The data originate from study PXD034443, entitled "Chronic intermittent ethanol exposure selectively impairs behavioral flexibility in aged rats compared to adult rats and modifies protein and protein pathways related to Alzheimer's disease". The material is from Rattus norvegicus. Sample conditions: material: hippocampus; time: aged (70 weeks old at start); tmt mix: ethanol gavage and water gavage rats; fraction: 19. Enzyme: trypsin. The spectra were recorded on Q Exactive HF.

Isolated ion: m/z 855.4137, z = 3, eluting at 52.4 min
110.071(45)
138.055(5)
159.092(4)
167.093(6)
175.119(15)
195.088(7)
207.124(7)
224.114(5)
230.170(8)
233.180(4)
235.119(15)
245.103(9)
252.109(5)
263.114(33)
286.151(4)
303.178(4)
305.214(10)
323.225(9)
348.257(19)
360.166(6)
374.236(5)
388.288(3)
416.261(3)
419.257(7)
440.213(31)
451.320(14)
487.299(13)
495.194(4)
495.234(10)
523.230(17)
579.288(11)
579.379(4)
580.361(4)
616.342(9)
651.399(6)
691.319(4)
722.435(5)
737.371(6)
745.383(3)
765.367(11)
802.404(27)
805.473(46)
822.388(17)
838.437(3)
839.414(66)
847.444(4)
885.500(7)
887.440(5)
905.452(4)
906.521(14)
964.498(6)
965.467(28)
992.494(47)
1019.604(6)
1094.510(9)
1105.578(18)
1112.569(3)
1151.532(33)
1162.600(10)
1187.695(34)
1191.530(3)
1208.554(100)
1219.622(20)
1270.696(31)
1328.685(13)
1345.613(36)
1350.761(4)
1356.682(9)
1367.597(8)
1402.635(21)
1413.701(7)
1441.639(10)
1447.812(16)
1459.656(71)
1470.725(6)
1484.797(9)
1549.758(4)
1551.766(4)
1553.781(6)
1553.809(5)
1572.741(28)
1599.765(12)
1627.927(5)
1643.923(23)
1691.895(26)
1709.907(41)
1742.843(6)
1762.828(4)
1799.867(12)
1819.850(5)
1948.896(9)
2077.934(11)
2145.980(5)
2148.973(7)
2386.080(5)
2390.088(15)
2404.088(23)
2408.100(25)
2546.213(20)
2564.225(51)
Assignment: [TMTpro]-NC[Carbamidomethyl]WGK[Acetyl]IGGHGGEYGEEALQR
Certainty: 0.90
Mods: a TMTpro tag on the N-terminus, carbamidomethylation on C2 and acetylation on K5 | Elemental formula: C104[13C]7H167N31[15N]2O35S | Precursor error: -0.2 ppm | Matched intensity: 54% | Bond coverage: 19 of 19 | Order not fixed by the main ion series: none
Marked peaks: y1+ = 175.119 | y2+ = 303.178 | y3+ = 416.261 | y4+ = 487.299 | y5+ = 616.342 | y6+ = 745.383 | y7+ = 802.404 | y8+ = 965.467 | y9+ = 1094.510 | y10+ = 1151.532 | y11+ = 1208.554 | y12+ = 1345.613 | y13+ = 1402.635 | y14+ = 1459.656 | y15+ = 1572.741 | y16+ = 1742.843 | y17+ = 1799.867 | y19+ = 2145.980 | b1+ = 419.257 | b2+ = 579.288 | b3+ = 765.367 | b4+ = 822.388 | b5+ = 992.494 | b6+ = 1105.578 | b7+ = 1162.600 | b8+ = 1219.622 | b9+ = 1356.682 | b10+ = 1413.701 | b11+ = 1470.725 | b12+ = 1599.765 | b13+ = 1762.828 | b14+ = 1819.850 | b15+ = 1948.896 | b16+ = 2077.934 | b17+ = 2148.973 | y2-NH3+ = 286.151 | y11-NH3+ = 1191.530 | y14-H2O+ = 1441.639 | a3+ = 737.371 | a5+ = 964.498 | a9+ = 1328.685 | p+ = 2564.225 | internal GH-CO = 167.093 | internal GH = 195.088 | internal GGH = 252.109 | H immonium = 110.071 | W immonium = 159.092 | intact tag = 305.214